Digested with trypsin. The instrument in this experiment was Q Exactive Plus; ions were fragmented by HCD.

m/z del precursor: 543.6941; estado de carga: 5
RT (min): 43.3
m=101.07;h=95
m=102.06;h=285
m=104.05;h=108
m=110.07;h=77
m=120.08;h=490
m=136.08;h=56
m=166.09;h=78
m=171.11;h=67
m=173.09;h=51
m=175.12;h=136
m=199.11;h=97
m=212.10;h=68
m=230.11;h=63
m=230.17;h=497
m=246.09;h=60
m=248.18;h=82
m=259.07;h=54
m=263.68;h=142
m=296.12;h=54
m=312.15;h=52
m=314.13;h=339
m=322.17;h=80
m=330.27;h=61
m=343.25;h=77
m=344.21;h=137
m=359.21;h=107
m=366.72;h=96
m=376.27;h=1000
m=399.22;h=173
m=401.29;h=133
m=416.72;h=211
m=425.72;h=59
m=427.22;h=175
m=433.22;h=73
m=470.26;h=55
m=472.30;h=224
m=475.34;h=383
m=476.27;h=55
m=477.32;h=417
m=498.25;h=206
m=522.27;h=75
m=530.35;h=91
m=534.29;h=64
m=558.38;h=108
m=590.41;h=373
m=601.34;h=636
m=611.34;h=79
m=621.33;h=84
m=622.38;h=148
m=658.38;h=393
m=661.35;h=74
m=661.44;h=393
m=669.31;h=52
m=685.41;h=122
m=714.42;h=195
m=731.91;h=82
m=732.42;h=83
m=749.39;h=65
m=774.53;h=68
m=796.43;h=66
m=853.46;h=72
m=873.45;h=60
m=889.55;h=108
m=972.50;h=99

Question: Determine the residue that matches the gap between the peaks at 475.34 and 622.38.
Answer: With a residue mass of 147.04, methionine (M) with oxidation matches the gap of 147.04.

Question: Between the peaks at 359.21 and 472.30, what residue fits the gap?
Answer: Peak-to-peak difference 113.09; matches leucine or isoleucine (L/I), residue mass 113.08.

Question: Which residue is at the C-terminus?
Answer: Lysine [K].

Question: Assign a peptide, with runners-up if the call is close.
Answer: (tmt)-EIELEDK(tmt)FENMGAQM(ox)VK(tmt) 98%

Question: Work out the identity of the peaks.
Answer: 376.27 = y1 | 475.34 = y2 | 622.38 = y3 | 359.21 = b1 | 472.30 = b2 | 601.34 = b3 | 714.42 = b4 | 658.38 = b7^2 | 731.91 = b8^2 | 796.43 = b9^2 | 853.46 = b10^2 | 558.38 = y3-CH4SO | 101.07 = immonium Q | 102.06 = immonium E | 104.05 = immonium M | 120.08 = immonium F | 230.17 = tag ion | 732.42 = b8^2 13C

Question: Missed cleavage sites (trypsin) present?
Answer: Number missed: 1, directly after K7.